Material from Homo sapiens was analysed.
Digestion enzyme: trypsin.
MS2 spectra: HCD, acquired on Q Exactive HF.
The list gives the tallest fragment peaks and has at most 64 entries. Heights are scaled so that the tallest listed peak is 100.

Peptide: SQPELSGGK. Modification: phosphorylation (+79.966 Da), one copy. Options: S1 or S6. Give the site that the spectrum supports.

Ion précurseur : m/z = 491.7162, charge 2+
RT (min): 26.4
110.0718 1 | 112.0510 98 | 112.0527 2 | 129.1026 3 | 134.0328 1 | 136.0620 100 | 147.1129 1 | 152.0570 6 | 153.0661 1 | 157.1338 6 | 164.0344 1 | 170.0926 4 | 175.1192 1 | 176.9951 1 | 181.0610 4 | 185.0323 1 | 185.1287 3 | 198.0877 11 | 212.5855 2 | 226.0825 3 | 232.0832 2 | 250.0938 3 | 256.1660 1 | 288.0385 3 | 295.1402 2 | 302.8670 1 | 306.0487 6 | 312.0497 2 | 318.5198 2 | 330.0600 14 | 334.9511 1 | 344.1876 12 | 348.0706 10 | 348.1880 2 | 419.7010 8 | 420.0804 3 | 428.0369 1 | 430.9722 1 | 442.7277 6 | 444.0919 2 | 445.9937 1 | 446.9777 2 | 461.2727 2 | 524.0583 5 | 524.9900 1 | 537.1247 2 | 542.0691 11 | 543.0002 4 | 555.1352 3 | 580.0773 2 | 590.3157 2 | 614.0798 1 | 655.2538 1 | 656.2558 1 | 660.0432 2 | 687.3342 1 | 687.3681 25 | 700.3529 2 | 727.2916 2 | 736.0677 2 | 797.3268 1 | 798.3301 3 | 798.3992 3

Judged by y_7^2 at 344.1876, y_5 at 461.2727 and y_7 at 687.3681, the fit is to S1 and not to S6. The position is S1, as in S[Phospho]QPELSGGK.

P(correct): 0.99
Peak annotations: 147.1129 y_1, 348.1880 y_4, 461.2727 y_5, 590.3157 y_6, 687.3681 y_7, 344.1876 y_7^2, 129.1026 y_1-H2O, 798.3992 y_8-NH3, 198.0877 b_2-H3PO4, 295.1402 b_3-H3PO4, 442.7277 precursor-H3PO4^2